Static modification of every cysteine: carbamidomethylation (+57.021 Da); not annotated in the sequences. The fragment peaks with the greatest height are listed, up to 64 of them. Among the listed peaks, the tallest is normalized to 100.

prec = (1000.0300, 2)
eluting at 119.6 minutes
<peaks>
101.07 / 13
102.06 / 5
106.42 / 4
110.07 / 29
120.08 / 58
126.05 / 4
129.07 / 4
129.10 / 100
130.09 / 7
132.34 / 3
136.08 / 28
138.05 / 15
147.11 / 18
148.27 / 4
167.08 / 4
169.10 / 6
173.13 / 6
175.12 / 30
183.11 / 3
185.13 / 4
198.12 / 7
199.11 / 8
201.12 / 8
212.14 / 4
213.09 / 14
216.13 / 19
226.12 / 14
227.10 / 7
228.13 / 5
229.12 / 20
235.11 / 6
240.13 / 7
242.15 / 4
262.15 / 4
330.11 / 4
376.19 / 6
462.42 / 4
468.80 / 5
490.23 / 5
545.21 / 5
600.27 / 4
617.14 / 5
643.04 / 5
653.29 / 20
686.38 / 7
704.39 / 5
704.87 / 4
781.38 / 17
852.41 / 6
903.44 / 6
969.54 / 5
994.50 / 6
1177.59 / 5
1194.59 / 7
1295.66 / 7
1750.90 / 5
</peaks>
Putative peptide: IDFSKLTSLNVKYNNDK
Confidence: 99%
Molecular formula: C89H143N23O29 | Theoretical neutral mass: 1998.0422 Da | Share of listed intensity explained: 53% | Bond coverage: 10 of 16
Peak assignments: immonium F at 120.08, y1-H2O at 129.10, y1-NH3 at 130.09, immonium Y at 136.08, y1 at 147.11, a2 at 201.12, b2 at 229.12, b3 at 376.19, y4 at 490.23, y5 at 653.29, b6-H2O at 686.38, b6 at 704.39, y12^2 at 704.87, y6 at 781.38, y8 at 994.50, y10-NH3 at 1177.59, y10 at 1194.59, y11 at 1295.66

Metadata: The sample was sourced from Homo sapiens. Proteome profiling of primary human dermal fibroblasts and endothelial cells stimulated with interleukin 1-beta, fractionated into secreted, cytoplasmic and nuclear proteins, to define cell type-specific inflammatory signatures. This dataset holds the nuclear protein fraction of stimulated fibroblasts only. Conditions of this sample: material: fibroblast cells; treatment: interleukin 1-beta; extract: nuclear protein fraction; method: data-dependent LC-MS/MS, Q Exactive, label-free. The digesting enzyme was trypsin. Fragmentation: HCD.